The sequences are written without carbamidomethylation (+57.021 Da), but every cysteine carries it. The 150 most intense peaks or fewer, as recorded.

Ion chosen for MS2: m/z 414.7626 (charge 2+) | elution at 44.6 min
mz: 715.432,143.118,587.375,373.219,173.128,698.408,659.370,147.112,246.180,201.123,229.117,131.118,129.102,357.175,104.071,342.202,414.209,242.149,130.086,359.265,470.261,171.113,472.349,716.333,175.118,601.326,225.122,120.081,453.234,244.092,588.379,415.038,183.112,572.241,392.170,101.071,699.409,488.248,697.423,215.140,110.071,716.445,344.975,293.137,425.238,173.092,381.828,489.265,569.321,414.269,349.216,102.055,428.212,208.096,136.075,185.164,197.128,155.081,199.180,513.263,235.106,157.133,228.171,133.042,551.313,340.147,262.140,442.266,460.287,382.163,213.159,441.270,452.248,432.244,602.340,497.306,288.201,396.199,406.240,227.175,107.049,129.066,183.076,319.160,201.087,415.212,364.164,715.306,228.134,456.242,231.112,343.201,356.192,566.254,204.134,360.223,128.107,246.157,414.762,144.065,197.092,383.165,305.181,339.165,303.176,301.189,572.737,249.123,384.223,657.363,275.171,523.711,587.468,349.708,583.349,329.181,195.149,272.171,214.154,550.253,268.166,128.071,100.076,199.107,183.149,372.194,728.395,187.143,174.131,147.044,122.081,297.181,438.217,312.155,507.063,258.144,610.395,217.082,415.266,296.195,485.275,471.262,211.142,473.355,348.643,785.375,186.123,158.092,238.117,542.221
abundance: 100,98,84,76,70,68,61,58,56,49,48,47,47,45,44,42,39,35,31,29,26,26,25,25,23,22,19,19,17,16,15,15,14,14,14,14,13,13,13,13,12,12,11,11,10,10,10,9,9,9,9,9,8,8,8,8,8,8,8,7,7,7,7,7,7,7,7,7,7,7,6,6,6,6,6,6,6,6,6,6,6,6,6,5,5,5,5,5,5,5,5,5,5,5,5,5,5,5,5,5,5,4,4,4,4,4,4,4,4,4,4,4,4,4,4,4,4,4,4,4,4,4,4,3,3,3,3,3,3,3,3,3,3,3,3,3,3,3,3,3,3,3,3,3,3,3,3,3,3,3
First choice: IQDIIVK
Match probability: 99%
Theoretical neutral mass: 827.5117 Da; Intensity explained: 39%; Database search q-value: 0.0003
Interpreted peaks: 101.071 -> imm. Q, 129.102 -> y1-H2O, 130.086 -> y1-NH3, 147.112 -> y1, 214.154 -> a2, 225.122 -> b2-NH3, 228.171 -> y2-H2O, 242.149 -> b2, 246.180 -> y2, 329.181 -> a3, 339.165 -> b3-H2O, 340.147 -> b3-NH3, 342.202 -> int DII, 349.216 -> y6-H2O++, 349.708 -> y6-NH3++, 357.175 -> b3, 359.265 -> y3, 414.762 -> prec++, 415.266 -> prec++ isotope, 441.270 -> int DIIV, 442.266 -> a4, 452.248 -> b4-H2O, 453.234 -> b4-NH3, 470.261 -> b4, 471.262 -> b4 isotope, 472.349 -> y4, 473.355 -> y4 isotope, 583.349 -> b5, 587.375 -> y5, 588.379 -> y5 isotope, 697.423 -> y6-H2O, 698.408 -> y6-NH3, 699.409 -> y6-NH3 isotope, 715.432 -> y6

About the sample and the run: Sample source (organism): Marchantia polymorpha. Recorded for this sample: run type: fraction series; material: thallus with rhizoids; pooled conditions: Tak-1, Tak-2, Mpfer-1, Mpmri-1; extract: strong cation exchange fractionation; fraction: SCX fraction 6. The proteins had been digested by trypsin. Spectra from Q Exactive Plus, fragmentation method HCD.